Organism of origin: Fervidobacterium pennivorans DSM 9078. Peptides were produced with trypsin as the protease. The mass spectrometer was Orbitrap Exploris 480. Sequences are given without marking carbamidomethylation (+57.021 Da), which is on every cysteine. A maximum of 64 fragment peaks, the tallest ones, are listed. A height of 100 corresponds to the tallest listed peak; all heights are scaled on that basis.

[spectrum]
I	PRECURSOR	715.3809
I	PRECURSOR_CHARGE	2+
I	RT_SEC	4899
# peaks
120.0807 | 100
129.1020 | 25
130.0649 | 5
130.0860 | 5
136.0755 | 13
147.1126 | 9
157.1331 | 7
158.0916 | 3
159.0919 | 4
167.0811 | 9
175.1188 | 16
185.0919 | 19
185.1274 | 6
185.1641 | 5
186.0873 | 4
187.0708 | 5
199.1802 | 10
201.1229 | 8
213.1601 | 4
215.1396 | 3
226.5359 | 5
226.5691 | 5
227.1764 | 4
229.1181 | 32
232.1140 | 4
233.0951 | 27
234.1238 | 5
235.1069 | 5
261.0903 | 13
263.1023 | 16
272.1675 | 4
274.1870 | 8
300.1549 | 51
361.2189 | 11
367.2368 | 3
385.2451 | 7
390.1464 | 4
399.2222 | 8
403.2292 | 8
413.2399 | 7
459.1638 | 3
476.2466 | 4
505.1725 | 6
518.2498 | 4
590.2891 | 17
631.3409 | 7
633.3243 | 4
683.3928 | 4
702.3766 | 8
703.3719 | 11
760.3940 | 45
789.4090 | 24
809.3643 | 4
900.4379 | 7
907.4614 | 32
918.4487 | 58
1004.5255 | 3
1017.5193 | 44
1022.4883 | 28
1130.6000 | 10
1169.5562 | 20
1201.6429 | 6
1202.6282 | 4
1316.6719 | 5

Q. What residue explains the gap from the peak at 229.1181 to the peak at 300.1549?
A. Peak-to-peak difference 71.0368; matches alanine (A), residue mass 71.0371.

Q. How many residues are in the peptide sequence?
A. 13 residues in total.

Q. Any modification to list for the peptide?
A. None to report.

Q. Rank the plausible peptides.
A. IDALVESALDEVR (confidence 0.99)

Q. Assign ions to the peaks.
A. {"918.4487": "y8", "300.1549": "b3", "1017.5193": "y9", "229.1181": "b2", "789.4090": "y7", "175.1188": "y1", "1130.6000": "y10", "201.1229": "a2", "274.1870": "y2", "403.2292": "y3", "399.2222": "int(DALV)", "702.3766": "y6", "413.2399": "b4", "900.4379": "y8-H2O", "631.3409": "y5", "385.2451": "a4", "1201.6429": "y11", "1316.6719": "y12", "158.0916": "y1-NH3"}
Probably co-isolated: EMFDFGINDSVR, 2+, precursor 715.32. Ions: b2 261.0903, y3 361.2189, y4 476.2466, y5 590.2891, y6 703.3719, y7 760.3940, y8 907.4614, y9 1022.4883, y10 1169.5562